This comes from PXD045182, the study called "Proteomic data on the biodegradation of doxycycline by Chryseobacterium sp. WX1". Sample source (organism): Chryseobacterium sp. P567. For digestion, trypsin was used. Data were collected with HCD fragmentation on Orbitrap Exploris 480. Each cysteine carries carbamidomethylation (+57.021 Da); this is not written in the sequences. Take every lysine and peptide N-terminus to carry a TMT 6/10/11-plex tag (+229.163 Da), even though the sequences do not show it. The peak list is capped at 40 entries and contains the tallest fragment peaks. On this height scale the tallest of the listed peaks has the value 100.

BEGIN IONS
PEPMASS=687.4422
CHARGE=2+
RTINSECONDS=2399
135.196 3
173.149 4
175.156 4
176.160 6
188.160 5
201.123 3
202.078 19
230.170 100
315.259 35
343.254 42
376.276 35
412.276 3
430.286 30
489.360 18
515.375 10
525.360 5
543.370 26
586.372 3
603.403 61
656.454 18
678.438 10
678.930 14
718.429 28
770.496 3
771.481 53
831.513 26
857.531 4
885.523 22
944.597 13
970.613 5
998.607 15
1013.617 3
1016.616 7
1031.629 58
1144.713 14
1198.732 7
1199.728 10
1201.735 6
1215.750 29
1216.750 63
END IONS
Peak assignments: 230.170 (intact tag) | 603.403 (y3+) | 1031.629 (y7+) | 771.481 (b5+) | 343.254 (b1+) | 315.259 (a1+) | 376.276 (y1+) | 430.286 (b2+) | 718.429 (y4+) | 543.370 (b3+) | 831.513 (y5+) | 885.523 (b6+) | 656.454 (b4+) | 489.360 (y2+) | 998.607 (b7+) | 678.930 (precursor-NH3++) | 944.597 (y6+) | 515.375 (a3+) | 678.438 (precursor-H2O++) | 970.613 (a7+) | 525.360 (b3-H2O+) | 857.531 (a6+) | 201.123 (internal SL) | 412.276 (b2-H2O+) | 586.372 (y3-NH3+) | 1013.617 (y7-H2O+)
Leading candidate: ISLLDNLK (confidence 0.99)
Mods: only the fixed ones
Chemical formula: C57[13C]8H114N12[15N]2O17
Theoretical neutral mass: 1372.8695 Da
Mass error: +0.2 ppm
Explained intensity: 78%
Observed mass: 1372.870 Da